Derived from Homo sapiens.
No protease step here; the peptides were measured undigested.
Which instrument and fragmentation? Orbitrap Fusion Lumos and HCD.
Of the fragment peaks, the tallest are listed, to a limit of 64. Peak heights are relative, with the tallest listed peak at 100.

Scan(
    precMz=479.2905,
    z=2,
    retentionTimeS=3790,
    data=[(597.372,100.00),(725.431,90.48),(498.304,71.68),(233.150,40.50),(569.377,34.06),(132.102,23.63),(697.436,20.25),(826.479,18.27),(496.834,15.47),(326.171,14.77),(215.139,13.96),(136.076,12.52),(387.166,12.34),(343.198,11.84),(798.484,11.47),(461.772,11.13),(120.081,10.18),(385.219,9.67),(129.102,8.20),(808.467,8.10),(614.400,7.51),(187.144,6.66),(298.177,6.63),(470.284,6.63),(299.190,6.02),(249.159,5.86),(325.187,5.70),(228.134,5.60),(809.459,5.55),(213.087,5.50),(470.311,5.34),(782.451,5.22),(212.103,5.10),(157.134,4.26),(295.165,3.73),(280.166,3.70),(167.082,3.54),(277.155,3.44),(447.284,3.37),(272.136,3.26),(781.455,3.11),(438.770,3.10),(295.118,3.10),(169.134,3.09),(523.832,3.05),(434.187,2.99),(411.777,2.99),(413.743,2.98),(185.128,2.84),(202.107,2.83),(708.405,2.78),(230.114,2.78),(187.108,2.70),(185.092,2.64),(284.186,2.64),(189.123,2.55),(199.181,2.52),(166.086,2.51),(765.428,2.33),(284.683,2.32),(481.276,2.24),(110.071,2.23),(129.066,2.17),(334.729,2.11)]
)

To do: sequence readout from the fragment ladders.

The precursor at m/z 479.2905, charge 2+, has a neutral mass of 956.566 Da.

With a proton (1.007) as the starting point, the b ladder from the N-terminus reads:
b2 272.136: +271.129 = tentatively D + R, order unknown
b3 385.219: +113.083 = L/I
b4 498.304: +113.085 = L/I
b5 597.372: +99.068 = V
b6 725.431: +128.059 = Q
b7 826.479: +101.048 = T
From the final b ion to the full peptide (MH+, water subtracted): 113.08 = L/I

From these steps alone: <gap 271.129>LLVQTL. Read L as L or I.

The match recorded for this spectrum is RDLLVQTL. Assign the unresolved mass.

The gap of 271.129 is RD, calculated 271.128.
Total: 956.565 Da calculated, 956.566 Da from the precursor.

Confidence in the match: 99%
Peak annotations:
ion	m/z
b(5)	597.372
b(6)	725.431
b(4)	498.304
y(2)	233.150
a(5)	569.377
y(1)	132.102
a(6)	697.436
b(7)	826.479
y(2)-H2O	215.139
y(3)-H2O	343.198
a(7)	798.484
b(3)	385.219
b(7)-H2O	808.467
precursor-H2O^2	470.284
b(5)^2	299.190
int VQ	228.134
b(7)-NH3	809.459
a(4)	470.311
int QT-H2O	212.103
b(2)	272.136
b(7)^2	413.743
b(6)-NH3	708.405
int QT	230.114
b(4)-NH3	481.276